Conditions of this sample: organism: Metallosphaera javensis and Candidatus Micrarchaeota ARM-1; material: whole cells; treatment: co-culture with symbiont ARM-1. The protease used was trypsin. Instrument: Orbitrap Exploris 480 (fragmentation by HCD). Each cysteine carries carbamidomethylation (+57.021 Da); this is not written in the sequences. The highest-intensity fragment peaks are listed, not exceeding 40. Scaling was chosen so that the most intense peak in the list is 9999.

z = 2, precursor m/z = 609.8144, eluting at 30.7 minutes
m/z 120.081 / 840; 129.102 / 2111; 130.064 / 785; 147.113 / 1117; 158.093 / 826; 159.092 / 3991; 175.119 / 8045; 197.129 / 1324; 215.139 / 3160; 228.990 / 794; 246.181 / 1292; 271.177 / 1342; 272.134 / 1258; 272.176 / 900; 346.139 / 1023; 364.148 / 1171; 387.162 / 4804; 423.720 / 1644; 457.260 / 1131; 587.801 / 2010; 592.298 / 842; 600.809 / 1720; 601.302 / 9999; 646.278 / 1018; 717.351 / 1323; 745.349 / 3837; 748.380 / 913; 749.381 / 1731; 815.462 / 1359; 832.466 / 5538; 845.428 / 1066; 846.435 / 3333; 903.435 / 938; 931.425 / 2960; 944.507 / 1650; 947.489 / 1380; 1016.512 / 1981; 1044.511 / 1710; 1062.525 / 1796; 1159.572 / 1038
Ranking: {"RDDGTTVWIR": 0.99}
Modifications: none
Molecular formula: C52H83N17O17
Precursor error: -0.9 ppm
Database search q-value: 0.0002
Peaks accounted for: 175.12 [y1], 832.47 [y7], 947.49 [y8], 1062.53 [y9], 272.13 [b2], 387.16 [b3], 646.28 [b6], 745.35 [b7], 931.43 [b8], 1044.51 [b9], 158.09 [y1-NH3], 271.18 [y2-NH3], 457.26 [y3-NH3], 717.35 [a7], 903.44 [a8], 1016.51 [a9], 600.81 [p-H2O(2+)], 601.30 [p-NH3(2+)], 159.09 [W immonium]